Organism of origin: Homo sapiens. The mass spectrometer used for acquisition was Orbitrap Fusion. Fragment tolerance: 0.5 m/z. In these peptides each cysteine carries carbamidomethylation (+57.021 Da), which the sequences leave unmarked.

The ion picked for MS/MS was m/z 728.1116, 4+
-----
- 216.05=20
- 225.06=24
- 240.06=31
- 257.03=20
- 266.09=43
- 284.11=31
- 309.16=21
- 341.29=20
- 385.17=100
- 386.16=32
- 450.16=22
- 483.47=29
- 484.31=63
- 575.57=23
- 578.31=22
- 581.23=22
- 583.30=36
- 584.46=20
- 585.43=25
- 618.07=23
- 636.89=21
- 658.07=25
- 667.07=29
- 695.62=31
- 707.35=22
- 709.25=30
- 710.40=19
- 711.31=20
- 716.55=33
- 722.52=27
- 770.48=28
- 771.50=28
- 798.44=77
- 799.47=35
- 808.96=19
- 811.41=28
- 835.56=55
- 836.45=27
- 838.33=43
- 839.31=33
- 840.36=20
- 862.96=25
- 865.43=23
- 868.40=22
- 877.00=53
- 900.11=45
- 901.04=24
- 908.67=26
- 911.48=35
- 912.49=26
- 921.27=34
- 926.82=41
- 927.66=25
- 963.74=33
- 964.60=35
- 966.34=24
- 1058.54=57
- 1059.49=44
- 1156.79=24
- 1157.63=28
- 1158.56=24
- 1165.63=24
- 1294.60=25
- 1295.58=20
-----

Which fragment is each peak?
mz,ion
284.11,y2
385.17,y3
386.16,y3 isotope
484.31,y4
581.23,b5
583.30,y5
618.07,b16+++
707.35,y12-H2O++
709.25,b7
711.31,y6
716.55,y12++
798.44,y7
799.47,y7 isotope
838.33,b8
865.43,y22+++
877.00,b15++
908.67,y15++
911.48,y8
912.49,y8 isotope
926.82,b16++ or y24+++
966.34,b9
1058.54,y9
1059.49,y9 isotope
1157.63,y10
1158.56,y10 isotope
1294.60,y11
1295.58,y11 isotope

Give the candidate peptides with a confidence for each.
MPSHQGAEQQQQQHHVFISQVVTEK(+8.01)
Confidence: 99%
Alternative assignments: none in contention

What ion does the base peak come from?
m/z 385.17 = y3; the last 3 residues (TEK), charge 1+.